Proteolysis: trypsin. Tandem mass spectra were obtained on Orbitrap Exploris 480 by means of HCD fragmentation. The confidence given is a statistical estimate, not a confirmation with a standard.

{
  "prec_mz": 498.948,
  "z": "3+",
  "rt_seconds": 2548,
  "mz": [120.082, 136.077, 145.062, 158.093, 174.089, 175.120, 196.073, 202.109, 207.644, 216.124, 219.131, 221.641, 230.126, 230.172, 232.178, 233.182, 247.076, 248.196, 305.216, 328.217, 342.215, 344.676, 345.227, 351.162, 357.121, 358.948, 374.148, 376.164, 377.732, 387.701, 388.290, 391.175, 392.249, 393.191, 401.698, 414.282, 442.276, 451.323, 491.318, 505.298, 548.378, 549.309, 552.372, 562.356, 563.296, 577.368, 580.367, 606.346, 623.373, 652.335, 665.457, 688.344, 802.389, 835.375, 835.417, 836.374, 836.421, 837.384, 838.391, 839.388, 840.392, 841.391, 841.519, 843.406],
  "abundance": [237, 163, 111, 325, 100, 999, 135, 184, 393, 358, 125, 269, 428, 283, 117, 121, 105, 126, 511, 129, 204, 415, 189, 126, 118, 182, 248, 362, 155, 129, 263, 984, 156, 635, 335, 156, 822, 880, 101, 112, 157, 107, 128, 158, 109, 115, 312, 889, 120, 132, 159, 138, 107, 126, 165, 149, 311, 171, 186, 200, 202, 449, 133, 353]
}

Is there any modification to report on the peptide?
Yes, report a TMTpro tag on the N-terminus and a TMTpro tag on K7.

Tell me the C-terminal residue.
Lysine, K.

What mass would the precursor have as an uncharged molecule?
Applying (m/z − 1.00728) × 3 yields 1493.822 Da.

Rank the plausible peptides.
* (tmtpro)-HMDNLEK(tmtpro) (confidence 95%)

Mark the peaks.
451.323  y1
442.276  b1
305.216  tag ion
344.676  b3^2
401.698  b4^2
580.367  y2
221.641  b1^2
562.356  y2-18
414.282  a1
688.344  b3
802.389  b4

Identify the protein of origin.
Integrin alpha-6 (Itga6, Q61739), residues 1071 to 1077.

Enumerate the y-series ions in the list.
y1 and y2.

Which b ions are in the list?
b1, b3 and b4.

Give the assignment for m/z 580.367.
At m/z 580.367 the ion is y2, which denotes the last 2 residues (EK), charge 1+.